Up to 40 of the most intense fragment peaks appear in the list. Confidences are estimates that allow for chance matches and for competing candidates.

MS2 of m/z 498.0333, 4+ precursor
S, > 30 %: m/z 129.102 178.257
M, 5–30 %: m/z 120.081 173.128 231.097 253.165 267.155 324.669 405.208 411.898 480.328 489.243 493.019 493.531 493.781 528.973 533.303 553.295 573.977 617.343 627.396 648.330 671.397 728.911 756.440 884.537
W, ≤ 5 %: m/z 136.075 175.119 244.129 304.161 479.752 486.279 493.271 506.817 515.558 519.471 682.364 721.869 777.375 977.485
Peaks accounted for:
ion	m/z
y1+	175.119
y2+	304.161
y3+	405.208
y4+	533.303
y4++	267.155
y5+	648.330
y5++	324.669
y6+	777.375
y8+	977.485
y8++	489.243
y9++	553.295
y10++	617.343
y10+++	411.898
y14+++	573.977
b4+	480.328
b5+	627.396
b6+	756.440
b7+	884.537
b8++	506.817
b11++	671.397
b12++	728.911
b12+++	486.279
b13+++	528.973
b2-NH3+	253.165
prec-H2O++++	493.531
prec-NH3++++	493.781
internal TE	231.097
internal DK	244.129
imm. F	120.081
Top hit: LRPLFEKKSLEDKTER, probability 0.99
Modifications: none
Monoisotopic mass: 1988.1055 Da
Bond coverage: 12 of 15
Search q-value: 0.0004
Taxon: Homo sapiens
Observed mass: 1988.104 Da
Order not fixed by the main ion series: L1-R2, P3-L4, S9-L10

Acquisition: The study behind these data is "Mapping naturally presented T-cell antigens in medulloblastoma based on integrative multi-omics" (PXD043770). The specimen is from Homo sapiens. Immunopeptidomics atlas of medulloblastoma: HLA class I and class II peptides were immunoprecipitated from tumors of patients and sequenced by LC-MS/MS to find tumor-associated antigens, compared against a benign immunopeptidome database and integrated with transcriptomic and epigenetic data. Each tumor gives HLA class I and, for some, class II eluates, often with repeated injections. Sample conditions: material: brain tumor tissue; clinical group: medulloblastoma; extract: HLA class II immunoprecipitation (Tü39 and L243). Peptides analyzed as is, no protease digest. For these measurements the instrument was Orbitrap Fusion Lumos and fragmentation was done by HCD.